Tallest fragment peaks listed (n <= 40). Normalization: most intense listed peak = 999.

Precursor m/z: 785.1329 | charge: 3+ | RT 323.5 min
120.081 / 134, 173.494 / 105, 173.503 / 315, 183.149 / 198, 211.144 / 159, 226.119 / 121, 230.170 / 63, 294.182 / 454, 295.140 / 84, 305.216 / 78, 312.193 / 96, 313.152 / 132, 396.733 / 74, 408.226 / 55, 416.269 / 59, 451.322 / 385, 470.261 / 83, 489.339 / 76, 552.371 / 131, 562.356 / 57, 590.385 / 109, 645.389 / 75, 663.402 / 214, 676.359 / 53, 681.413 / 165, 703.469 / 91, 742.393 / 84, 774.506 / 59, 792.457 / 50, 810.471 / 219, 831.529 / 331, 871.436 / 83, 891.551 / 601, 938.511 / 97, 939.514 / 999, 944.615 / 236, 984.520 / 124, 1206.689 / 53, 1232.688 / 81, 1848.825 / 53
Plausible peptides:
#1 [+304.2071]-GSLTFEPLTLVPIQ[+0.9840]TK[+304.2071] - confident
Modified residues: a TMTpro tag on the N-terminus, deamidation on Q14 and a TMTpro tag on K16
Chemical formula: C97[13C]14H183N19[15N]4O31
Explained intensity: 62%
Backbone bonds with an ion: 8 of 15
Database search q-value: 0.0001
Protein: Xaa-Pro aminopeptidase 1 (Xpnpep1, Q6P1B1)
Protein positions: 555-570
Organism: Mus musculus
Precursor neutral mass: 2352.377 Da
Matched peaks:
120.081 / 134 immonium F, 173.494 / 105 n/a, 173.503 / 315 n/a, 183.149 / 198 internal PL-CO, 211.144 / 159 internal PL, 226.119 / 121 n/a, 230.170 / 63 n/a, 294.182 / 454 internal PLT-H2O, 295.140 / 84 n/a, 305.216 / 78 intact tag, 312.193 / 96 internal PLT, 313.152 / 132 n/a, 396.733 / 74 n/a, 408.226 / 55 n/a, 416.269 / 59 n/a, 451.322 / 385 y1, 470.261 / 83 n/a, 489.339 / 76 n/a, 552.371 / 131 y2, 562.356 / 57 b3, 590.385 / 109 n/a, 645.389 / 75 b4-H2O, 663.402 / 214 b4, 676.359 / 53 n/a, 681.413 / 165 y3, 703.469 / 91 n/a, 742.393 / 84 n/a, 774.506 / 59 n/a, 792.457 / 50 b5-H2O, 810.471 / 219 b5, 831.529 / 331 n/a, 871.436 / 83 n/a, 891.551 / 601 y5, 938.511 / 97 n/a, 939.514 / 999 b6, 944.615 / 236 n/a, 984.520 / 124 n/a, 1206.689 / 53 n/a, 1232.688 / 81 b9-H2O, 1848.825 / 53 n/a

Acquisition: Material from Mus musculus was analysed. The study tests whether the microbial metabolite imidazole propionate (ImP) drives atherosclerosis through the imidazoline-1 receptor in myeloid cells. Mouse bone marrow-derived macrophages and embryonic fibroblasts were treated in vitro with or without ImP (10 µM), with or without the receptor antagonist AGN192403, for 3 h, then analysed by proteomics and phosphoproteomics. The digestion used trypsin. Instrument: Orbitrap Fusion; fragmentation: HCD.